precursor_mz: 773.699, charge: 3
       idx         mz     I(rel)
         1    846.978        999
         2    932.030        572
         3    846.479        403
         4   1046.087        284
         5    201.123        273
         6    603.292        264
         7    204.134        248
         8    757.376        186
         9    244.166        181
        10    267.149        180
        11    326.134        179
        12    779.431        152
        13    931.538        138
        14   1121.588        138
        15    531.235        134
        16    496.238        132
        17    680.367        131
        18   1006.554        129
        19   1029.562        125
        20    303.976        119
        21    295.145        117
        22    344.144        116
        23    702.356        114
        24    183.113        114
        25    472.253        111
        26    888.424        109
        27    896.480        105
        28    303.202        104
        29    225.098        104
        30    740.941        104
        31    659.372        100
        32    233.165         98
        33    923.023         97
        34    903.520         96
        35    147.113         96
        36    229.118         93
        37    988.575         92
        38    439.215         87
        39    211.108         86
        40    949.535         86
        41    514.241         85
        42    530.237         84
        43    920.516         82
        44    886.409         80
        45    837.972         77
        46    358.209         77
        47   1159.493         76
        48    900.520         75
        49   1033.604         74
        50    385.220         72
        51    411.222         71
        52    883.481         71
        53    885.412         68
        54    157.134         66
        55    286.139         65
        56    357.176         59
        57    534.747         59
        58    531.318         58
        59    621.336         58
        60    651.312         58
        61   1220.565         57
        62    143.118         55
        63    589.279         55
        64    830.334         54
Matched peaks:
147.113,y1 +K
204.134,y2 +G
303.202,y3 +V
531.318,y5 +DL
659.372,y6 +Q
900.520,y8 +QL
1029.562,y9 +E
225.098,b2 +SH
651.312,b6
885.412,b8 +FS
1159.493,b10 +C[Carbamidomethyl]N
883.481,y8-NH3
Leading candidate: SHPEISFSC[Carbamidomethyl]NMEQLQDLVGK
How sure: fairly confident, 90%
Calculated mass: 2318.0671 Da; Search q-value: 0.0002; Protein: COMM domain-containing protein 3 (COMMD3, Q3SZ76); Position in protein: 162-181

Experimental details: The sample was prepared from Bos taurus. Sample conditions: material: testes parenchyma. Protein cleavage by trypsin. Mass spectrometer Q Exactive, fragmentation HCD.